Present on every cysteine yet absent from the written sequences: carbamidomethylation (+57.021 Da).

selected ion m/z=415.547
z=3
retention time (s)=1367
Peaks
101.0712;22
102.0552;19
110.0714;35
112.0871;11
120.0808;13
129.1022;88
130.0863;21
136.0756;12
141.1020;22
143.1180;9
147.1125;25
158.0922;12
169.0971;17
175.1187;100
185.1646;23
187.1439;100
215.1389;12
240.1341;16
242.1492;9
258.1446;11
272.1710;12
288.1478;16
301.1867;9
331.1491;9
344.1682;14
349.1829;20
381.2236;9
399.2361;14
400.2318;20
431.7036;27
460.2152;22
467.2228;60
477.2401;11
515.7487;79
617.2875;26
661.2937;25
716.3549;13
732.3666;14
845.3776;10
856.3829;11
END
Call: TLPASAEERDR
Match probability: 99%
Matched intensity: 50% | Backbone bonds with an ion: 5 of 10 | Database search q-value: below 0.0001 | Taxon: Homo sapiens | Precursor neutral mass: 1243.619 Da | Order not fixed by the main ion series: T1-L2, S5-E7, E8-D10
Fragment annotation:
y1 +R	175.1187
y4++ +ERD	288.1478
y7++ +SAE	431.7036
y8++ +A	467.2228
y9++ +P	515.7487
y9+++	344.1682
b2 +TL	215.1389
y1-NH3	158.0922
y7-NH3	845.3776
a2	187.1439
internal PA-CO	141.1020
internal PA	169.0971
imm E	102.0552
imm R-NH3	112.0871

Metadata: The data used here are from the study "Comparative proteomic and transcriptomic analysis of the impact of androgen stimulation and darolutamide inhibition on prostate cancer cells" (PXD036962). The sample comes from Homo sapiens. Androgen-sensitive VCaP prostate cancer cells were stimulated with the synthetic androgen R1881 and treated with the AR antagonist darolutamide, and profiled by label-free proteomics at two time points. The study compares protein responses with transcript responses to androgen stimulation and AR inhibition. Conditions of this sample: strain: VCaP; material: prostate cancer cell line. The protein sample was treated with trypsin for digestion. Instrument: Q Exactive Plus; fragmentation: HCD.